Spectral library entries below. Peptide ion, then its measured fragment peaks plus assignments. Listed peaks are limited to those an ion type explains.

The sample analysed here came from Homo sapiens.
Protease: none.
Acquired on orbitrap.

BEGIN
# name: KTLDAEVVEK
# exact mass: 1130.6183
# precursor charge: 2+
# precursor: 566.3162
│ Product m/z │ Height │ Ion │
│ 129.102 │ 1.00 │ y(1)-H2O │
│ 130.086 │ 0.17 │ y(1)-NH3 │
│ 147.113 │ 0.23 │ y(1) │
│ 159.076 │ 0.03 │ internal DA-CO │
│ 187.071 │ 0.04 │ internal DA │
│ 187.144 │ 0.05 │ internal TL-CO │
│ 197.128 │ 0.03 │ internal TL-H2O │
│ 201.087 │ 0.05 │ internal AE │
│ 201.124 │ 0.04 │ internal LD-CO │
│ 213.123 │ 0.04 │ b(2)-NH3 │
│ 215.139 │ 0.04 │ internal TL │
│ 229.118 │ 0.07 │ internal LD │
│ 230.150 │ 0.05 │ b(2) │
│ 258.145 │ 0.24 │ y(2)-H2O │
│ 276.156 │ 0.13 │ y(2) │
│ 300.156 │ 0.13 │ internal LDA │
│ 316.114 │ 0.13 │ internal DAE │
│ 328.187 │ 0.03 │ internal EVV │
│ 330.166 │ 0.06 │ internal TLD │
│ 375.224 │ 0.20 │ y(3) │
│ 399.223 │ 0.03 │ internal AEVV │
│ 401.203 │ 0.05 │ internal TLDA │
│ 415.182 │ 0.15 │ internal DAEV │
│ 429.198 │ 0.09 │ internal LDAE │
│ 440.251 │ 0.03 │ b(4)-H2O │
│ 458.262 │ 0.04 │ b(4) │
│ 474.292 │ 0.13 │ y(4) │
│ 529.299 │ 0.03 │ b(5) │
│ 603.334 │ 0.05 │ y(5) │
│ 640.330 │ 0.05 │ b(6)-H2O │
│ 658.340 │ 0.13 │ b(6) │
│ 674.372 │ 0.14 │ y(6) │
│ 729.416 │ 0.06 │ a(7) │
│ 739.400 │ 0.03 │ b(7)-H2O │
│ 757.409 │ 0.20 │ b(7) │
│ 789.398 │ 0.20 │ y(7) │
│ 856.481 │ 0.04 │ b(8) │
│ 902.483 │ 0.26 │ y(8) │
│ 985.523 │ 0.05 │ b(9) │
│ 1003.530 │ 0.29 │ y(9) │
END
Confidence: 99%